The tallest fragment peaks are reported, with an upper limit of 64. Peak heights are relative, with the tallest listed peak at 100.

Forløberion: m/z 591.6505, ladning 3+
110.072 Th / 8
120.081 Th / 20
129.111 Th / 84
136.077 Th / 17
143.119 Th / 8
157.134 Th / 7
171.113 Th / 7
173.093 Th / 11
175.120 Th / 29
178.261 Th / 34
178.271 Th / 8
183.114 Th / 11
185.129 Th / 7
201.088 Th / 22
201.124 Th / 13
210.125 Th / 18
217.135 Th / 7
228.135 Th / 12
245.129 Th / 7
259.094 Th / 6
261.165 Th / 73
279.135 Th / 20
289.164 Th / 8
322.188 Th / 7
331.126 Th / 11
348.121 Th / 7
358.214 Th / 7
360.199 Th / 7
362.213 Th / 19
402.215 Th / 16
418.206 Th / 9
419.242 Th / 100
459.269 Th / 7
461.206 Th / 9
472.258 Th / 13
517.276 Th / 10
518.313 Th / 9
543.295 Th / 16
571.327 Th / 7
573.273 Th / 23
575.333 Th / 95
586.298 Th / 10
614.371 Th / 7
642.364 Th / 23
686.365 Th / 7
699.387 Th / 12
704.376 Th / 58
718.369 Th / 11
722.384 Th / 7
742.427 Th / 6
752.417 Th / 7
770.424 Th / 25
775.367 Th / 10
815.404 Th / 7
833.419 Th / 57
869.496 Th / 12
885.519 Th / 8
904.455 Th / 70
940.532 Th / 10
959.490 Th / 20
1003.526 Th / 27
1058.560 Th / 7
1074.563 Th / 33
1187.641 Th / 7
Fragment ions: 175.12 y1 +R; 322.19 y2 +F; 419.24 y3 +P; 210.13 y3 2+; 518.31 y4 +V; 575.33 y5 +G; 704.38 y6 +E; 833.42 y7 +E; 904.46 y8 +A; 1003.53 y9 +V; 1074.56 y10 +A; 1187.64 y11 +L; 228.14 b3 +GAV; 586.30 b7; 699.39 b8 +L; 770.42 b9 +A; 869.50 b10 +V; 940.53 b11 +A; 402.22 y3-NH3; 686.37 y6-H2O; 815.40 y7-H2O; 752.42 b9-H2O; 742.43 a9; 143.12 internal-AV-CO; 157.13 internal-LA-CO; 171.11 internal-AV; 173.09 internal-AE-CO; 185.13 internal-LA; 201.09 internal-AE; 217.14 internal-PF-CO; 245.13 internal-PF; 259.09 internal-EE; 358.21 internal-PFL; 120.08 F immonium
Suggested sequence: GAVGGPFLAVAEEGVPFR
ID confidence: 99%
Chemical formula: C82H125N21O23; Calculated monoisotopic mass: 1771.9257 Da; Share of listed intensity explained: 59%; Protein: Nucleoside-diphosphate-sugar epimerase dehydratase protein (RHE_CH02628, Q2K6Y6); Location: 210-227

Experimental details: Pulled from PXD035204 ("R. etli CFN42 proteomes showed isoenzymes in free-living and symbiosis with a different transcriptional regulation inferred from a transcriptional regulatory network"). The sample was sourced from Rhizobium etli CFN 42. Cells lysed in urea/CHAPS, reduced, alkylated with IAA, ethanol-precipitated, lysines chemically acetylated, trypsin-digested, SDC removed; nano-LC-MS/MS on Orbitrap, MaxQuant label-free identification. The sample: strain: CFN42; material: bacteroids from root nodules; setting: symbiosis with Phaseolus vulgaris; time: 18 days post-inoculation. Enzyme: trypsin. Spectra were recorded on LTQ using HCD fragmentation.